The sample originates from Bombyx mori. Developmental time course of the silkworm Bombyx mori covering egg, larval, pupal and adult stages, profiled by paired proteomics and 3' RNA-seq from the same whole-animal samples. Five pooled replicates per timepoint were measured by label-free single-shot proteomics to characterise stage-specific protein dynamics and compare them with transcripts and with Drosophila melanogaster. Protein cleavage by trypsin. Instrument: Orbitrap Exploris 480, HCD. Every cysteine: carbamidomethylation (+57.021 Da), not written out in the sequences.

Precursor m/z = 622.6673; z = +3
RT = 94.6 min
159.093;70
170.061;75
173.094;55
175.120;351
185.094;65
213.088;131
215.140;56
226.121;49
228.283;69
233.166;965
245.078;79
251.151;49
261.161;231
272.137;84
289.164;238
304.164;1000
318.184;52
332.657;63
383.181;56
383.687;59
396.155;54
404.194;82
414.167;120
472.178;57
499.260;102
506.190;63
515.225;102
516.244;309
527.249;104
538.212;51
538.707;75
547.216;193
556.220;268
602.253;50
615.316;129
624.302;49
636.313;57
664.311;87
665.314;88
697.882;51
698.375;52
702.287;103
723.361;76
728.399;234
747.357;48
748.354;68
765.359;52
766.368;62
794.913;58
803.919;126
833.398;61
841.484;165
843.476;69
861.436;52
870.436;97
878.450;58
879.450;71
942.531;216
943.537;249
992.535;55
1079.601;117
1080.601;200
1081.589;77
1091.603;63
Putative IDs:
#1 LFPDSNLHTIIVPDER | confident
Modifications: none | Formula: C84H132N22O26 | Calculated mass: 1864.9683 Da | Intensity explained: 57% | Cleavages seen: 9 of 15 | From protein: Gephyrin (BmGphn, A0A2Z6BY24) | Location: 34-49 | Order not shown by the fragments: L1-F2, P3-L7, P13-D14
Marked peaks: y1 (175.12); int PD-CO (185.09); int PD (213.09); int TI (215.14); a2 (233.17); int DE (245.08); int LH (251.15); b2 (261.16); y2 (304.16); int PDSN (414.17); y4 (516.24); int PDSNL (527.25); y5 (615.32); int PDSNLH (664.31); y6 (728.40); y14-NH3(2+) (794.91); y7 (841.48); y8 (942.53); y8 isotope (943.54); y9 (1079.60)